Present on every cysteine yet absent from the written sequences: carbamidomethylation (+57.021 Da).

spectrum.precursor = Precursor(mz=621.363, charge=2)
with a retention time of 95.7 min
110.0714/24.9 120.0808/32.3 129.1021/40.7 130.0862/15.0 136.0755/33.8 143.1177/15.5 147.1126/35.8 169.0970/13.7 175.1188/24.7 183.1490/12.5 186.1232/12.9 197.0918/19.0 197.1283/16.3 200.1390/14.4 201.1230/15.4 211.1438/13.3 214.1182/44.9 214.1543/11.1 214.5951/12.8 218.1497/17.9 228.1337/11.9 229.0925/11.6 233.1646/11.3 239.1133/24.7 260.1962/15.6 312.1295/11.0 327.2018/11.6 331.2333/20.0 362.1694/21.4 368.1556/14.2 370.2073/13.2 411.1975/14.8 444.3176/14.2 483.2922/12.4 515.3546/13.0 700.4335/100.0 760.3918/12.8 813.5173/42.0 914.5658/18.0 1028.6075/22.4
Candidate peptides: {"VNNTIGQALLAK": "90%"}
Molecular formula: C54H96N16O17 | Explained intensity: 58% | Stretches of unproven order: V1-N2, G6-Q7
Peak annotations: 129.1021 y1-H2O, 130.0862 y1-NH3, 147.1126 y1, 186.1232 a2, 197.0918 b2-NH3, 200.1390 y2-H2O, 201.1230 y2-NH3, 214.1182 b2, 218.1497 y2, 229.0925 internal NN, 331.2333 y3, 370.2073 internal IGQA, 411.1975 b4-H2O, 444.3176 y4, 515.3546 y5, 700.4335 y7, 813.5173 y8, 914.5658 y9, 1028.6075 y10

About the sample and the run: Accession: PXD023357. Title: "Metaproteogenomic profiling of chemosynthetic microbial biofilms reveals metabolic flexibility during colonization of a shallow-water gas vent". Metaproteogenomic study of filamentous chemosynthetic microbial biofilms at a shallow-water CO2/H2S gas vent, comparing a young biofilm (grown 4 days on glass slides) with an established filament community on rocks. One sample of each stage was analysed by label-free metaproteomics, with metagenomes used for protein identification. Sample details: organism: microbial mat metagenome (Epsilon- and Gammaproteobacteria); material: filamentous microbial biofilm; setting: shallow-water marine gas vent, about 3 m depth; extract: total protein, Laemmli buffer and urea, in-gel trypsin digest; method: label-free nanoLC-MS/MS, C18, Q Exactive HF, data-dependent acquisition. Protein cleavage by trypsin.